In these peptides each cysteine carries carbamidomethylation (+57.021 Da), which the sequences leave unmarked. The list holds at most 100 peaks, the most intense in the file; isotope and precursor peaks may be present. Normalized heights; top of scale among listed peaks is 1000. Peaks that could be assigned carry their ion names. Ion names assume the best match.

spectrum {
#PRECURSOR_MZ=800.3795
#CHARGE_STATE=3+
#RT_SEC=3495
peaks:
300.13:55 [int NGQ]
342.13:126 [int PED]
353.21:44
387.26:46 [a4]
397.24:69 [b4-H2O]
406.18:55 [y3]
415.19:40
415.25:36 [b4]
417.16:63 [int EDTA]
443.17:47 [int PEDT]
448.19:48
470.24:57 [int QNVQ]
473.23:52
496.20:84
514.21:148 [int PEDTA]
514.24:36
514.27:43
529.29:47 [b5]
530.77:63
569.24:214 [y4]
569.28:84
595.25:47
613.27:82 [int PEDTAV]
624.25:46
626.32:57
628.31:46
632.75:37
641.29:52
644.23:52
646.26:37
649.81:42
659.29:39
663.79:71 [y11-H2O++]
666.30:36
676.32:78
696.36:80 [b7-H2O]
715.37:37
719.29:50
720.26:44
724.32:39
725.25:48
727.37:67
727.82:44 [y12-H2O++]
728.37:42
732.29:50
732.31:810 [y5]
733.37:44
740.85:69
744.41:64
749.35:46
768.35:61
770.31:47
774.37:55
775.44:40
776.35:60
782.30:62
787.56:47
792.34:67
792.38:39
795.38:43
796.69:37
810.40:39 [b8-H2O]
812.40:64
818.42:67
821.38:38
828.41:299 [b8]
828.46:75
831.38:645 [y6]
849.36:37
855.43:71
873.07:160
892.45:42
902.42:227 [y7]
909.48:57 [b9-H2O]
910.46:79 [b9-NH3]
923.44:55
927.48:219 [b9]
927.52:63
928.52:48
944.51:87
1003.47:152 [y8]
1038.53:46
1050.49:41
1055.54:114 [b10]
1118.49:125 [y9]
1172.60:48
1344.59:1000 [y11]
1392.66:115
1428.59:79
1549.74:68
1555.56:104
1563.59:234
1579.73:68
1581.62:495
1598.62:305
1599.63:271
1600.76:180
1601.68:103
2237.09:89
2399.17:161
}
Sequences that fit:
#1 TVTLNGQNVQPEDTAVYYCAR, probability 0.99
Modifications: only the fixed ones
Elemental formula: C102H159N29O36S
Monoisotopic mass: 2398.1223 Da
Measured neutral mass: 2398.117 Da

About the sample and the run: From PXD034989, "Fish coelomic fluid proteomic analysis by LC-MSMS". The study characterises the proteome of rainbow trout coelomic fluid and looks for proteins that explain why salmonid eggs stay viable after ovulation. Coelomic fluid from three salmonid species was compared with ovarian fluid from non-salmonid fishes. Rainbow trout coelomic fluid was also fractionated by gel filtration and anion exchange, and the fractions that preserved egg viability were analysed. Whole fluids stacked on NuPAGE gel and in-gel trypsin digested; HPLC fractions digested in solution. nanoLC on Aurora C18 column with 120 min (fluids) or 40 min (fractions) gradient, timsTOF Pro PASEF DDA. Protease used: trypsin. The mass spectrometer was timsTOF Pro.